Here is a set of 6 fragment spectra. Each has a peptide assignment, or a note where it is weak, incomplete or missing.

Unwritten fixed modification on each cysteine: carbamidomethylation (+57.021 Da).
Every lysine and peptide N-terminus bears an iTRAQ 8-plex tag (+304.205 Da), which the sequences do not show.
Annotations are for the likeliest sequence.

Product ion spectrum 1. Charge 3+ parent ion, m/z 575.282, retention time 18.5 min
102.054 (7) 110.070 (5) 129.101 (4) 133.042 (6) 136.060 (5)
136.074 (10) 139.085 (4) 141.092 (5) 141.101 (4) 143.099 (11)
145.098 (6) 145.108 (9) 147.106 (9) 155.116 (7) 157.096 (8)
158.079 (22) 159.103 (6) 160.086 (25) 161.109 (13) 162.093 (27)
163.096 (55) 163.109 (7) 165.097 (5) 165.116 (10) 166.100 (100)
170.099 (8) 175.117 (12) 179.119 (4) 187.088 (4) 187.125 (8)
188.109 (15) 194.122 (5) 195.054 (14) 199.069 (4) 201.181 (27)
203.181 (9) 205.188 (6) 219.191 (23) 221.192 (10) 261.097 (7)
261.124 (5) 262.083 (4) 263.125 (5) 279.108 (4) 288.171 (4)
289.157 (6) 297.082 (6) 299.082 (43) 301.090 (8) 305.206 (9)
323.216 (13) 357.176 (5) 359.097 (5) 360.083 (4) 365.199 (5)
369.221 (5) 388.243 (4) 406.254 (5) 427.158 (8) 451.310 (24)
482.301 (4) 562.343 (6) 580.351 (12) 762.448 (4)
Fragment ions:
ion	m/z
y1 +R	175.12
y3 +PP	369.22
y4 +L	482.30
E immonium	102.05
Candidates, best first:
- RGEDSS[Phospho]PELPPR: low
- RGEDS[Phospho]SPELPPR: very low
Too few site-determining ions to place the modification firmly.

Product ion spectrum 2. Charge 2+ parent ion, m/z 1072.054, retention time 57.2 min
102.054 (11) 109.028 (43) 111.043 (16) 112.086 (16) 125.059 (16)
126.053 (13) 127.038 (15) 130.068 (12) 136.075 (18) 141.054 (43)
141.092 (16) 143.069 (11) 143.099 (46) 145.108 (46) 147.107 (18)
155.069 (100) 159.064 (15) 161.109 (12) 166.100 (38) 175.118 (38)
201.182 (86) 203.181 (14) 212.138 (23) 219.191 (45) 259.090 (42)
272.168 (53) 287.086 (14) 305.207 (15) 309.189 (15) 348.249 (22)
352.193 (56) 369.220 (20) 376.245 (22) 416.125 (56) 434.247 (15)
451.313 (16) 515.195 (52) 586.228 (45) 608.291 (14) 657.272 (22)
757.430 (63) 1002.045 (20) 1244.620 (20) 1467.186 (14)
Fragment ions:
ion	m/z
y1 +R	175.12
y2 +P	272.17
y3 +P	369.22
y7	757.43
y11	1244.62
b1 +A	376.25
y3-NH3	352.19
a1	348.25
R-NH3 immonium	112.09
cleaved tag	305.21
Candidates, best first:
- ATS[Phospho]VRPQFDGLAFPPR: low
- AT[Phospho]SVRPQFDGLAFPPR: very low
Too few site-determining ions to place the modification firmly.

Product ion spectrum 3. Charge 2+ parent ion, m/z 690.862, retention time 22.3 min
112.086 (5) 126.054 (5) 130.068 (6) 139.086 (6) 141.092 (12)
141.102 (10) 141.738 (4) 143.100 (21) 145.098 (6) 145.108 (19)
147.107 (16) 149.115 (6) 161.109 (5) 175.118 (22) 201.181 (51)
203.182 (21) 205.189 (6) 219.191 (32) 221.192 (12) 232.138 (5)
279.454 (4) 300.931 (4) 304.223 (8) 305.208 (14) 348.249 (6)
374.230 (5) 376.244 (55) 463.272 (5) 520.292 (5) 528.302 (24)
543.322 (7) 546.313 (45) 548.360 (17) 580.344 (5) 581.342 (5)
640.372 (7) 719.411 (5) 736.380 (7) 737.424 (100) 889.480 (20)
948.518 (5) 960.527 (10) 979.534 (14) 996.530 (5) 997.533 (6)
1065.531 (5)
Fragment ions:
ion	m/z
y1 +R	175.12
y2 +G	232.14
y5 +PIT	543.32
y6 +P	640.37
y7 +P	737.42
b1 +A	376.24
b2 +S	463.27
y7-H2O	719.41
b3-H3PO4	546.31
a1	348.25
R-NH3 immonium	112.09
cleaved tag	305.21
Candidates, best first:
- AST[Phospho]PPPITGR: high
Modifications: phosphorylation on T3

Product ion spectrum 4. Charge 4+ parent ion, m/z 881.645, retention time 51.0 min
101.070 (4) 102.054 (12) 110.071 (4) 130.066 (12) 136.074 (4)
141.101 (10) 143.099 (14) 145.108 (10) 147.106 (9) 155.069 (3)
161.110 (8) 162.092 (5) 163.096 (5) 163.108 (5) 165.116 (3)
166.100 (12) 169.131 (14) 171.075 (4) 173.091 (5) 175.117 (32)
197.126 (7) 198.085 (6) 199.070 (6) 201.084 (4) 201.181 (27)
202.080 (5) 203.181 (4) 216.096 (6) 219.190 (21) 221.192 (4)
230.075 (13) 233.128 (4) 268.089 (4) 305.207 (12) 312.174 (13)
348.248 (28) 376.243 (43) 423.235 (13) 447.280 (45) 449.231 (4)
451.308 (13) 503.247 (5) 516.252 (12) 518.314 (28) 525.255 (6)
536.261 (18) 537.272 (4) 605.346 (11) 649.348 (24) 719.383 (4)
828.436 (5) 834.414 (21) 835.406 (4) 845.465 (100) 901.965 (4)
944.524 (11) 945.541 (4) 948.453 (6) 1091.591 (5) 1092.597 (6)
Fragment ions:
ion	m/z
y1 +R	175.12
y2 +H	312.17
y3 +H	449.23
y4 +S	536.26
y5 +L	649.35
y7 +PV	845.47
y7^2	423.24
y8 +V	944.52
y9 +F	1091.59
b1 +A	376.24
b2 +A	447.28
b3 +A	518.31
b4 +S	605.35
b6 +GG	719.38
b7 +D	834.41
b8 +N	948.45
y7-NH3	828.44
a1	348.25
internal-VP-CO	169.13
internal-TA	173.09
internal-VP	197.13
internal-NT-H2O	198.09
internal-AE	201.08
internal-NS	202.08
internal-NT	216.10
internal-DN	230.08
E immonium	102.05
H immonium	110.07
cleaved tag	305.21
y9 iso1	1092.60
Candidates, best first:
- AAASGGDNTAENSS[Phospho]ELDDNNDFVPVLSHHR: low
- AAASGGDNTAENS[Phospho]SELDDNNDFVPVLSHHR: low
- AAASGGDNT[Phospho]AENSSELDDNNDFVPVLSHHR: very low
Too few site-determining ions to place the modification firmly.

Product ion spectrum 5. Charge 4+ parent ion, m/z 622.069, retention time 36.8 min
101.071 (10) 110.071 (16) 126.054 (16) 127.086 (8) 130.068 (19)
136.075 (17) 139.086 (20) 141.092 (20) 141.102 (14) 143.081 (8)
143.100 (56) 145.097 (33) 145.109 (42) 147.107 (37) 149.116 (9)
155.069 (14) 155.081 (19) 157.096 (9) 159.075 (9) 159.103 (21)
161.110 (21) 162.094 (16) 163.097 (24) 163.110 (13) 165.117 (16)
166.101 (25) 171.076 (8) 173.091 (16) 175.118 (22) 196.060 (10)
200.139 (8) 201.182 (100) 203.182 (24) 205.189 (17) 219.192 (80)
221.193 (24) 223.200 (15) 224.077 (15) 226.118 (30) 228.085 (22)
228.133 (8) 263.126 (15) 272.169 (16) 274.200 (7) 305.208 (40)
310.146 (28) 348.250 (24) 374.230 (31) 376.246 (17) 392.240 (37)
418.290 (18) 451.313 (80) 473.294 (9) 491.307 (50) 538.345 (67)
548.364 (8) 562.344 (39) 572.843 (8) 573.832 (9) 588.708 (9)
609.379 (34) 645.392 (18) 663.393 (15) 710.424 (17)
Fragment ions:
ion	m/z
y1 +K	451.31
y2 +S	538.35
y3 +A	609.38
y4 +T	710.42
b1 +S	392.24
b2 +V	491.31
b3 +A	562.34
b4 +T	663.39
b2-H2O	473.29
cleaved tag	305.21
Candidates, best first:
- SVATS[Phospho]TSTENLSAAATASK: low
- SVATST[Phospho]STENLSAAATASK: very low
- SVATSTS[Phospho]TENLSAAATASK: very low
Too few site-determining ions to place the modification firmly.

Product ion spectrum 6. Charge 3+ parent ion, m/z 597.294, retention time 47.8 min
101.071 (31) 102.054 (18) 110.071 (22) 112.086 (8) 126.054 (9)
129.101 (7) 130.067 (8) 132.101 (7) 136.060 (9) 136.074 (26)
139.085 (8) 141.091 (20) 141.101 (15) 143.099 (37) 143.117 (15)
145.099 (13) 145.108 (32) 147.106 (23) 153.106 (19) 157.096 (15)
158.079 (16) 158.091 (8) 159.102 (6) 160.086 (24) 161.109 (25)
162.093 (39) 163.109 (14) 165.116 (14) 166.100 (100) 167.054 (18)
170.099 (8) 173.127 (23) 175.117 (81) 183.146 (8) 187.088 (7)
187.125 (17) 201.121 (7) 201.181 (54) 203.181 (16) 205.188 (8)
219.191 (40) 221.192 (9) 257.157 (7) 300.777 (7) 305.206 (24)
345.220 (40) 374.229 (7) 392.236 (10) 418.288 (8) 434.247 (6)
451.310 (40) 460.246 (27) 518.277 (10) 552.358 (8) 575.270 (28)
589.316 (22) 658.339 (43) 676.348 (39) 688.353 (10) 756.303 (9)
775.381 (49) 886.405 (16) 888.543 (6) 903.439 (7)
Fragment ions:
ion	m/z
y1 +R	175.12
y3 +AV	345.22
y4 +D	460.25
y5 +D	575.27
y6 +L	688.35
y7 +S	775.38
y8 +Q	903.44
b1 +S	392.24
y1-NH3	158.09
y2-NH3	257.16
y8-NH3	886.41
b3-H3PO4	518.28
b4-H3PO4	589.32
b5-H3PO4	676.35
Q immonium	101.07
R-NH3 immonium	112.09
cleaved tag	305.21
Candidates, best first:
- SGS[Phospho]ASLQSLDDAVR: medium
- SGSAS[Phospho]LQSLDDAVR: very low
Too few site-determining ions to place the modification firmly.

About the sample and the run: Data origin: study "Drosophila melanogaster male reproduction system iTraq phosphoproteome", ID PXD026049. Organism: Drosophila melanogaster. The study asks how Wolbachia (wMel) infection changes the phosphoproteome of the male reproductive system of Drosophila melanogaster, in relation to spermatogenesis. Male reproductive systems from Wolbachia-infected flies and uninfected (Wolbachia-free) flies were compared in three biological replicates each using iTRAQ labelling and phosphopeptide enrichment. Recorded for this sample: material: male reproductive system (testis, accessory gland, ejaculatory duct, ejaculatory bulb); extract: TiO2 phosphopeptide enrichment; mixed conditions: Wolbachia wMel-infected and uninfected males, 3 replicates each. Proteins were digested with trypsin. Which instrument and fragmentation? Q Exactive HF and HCD.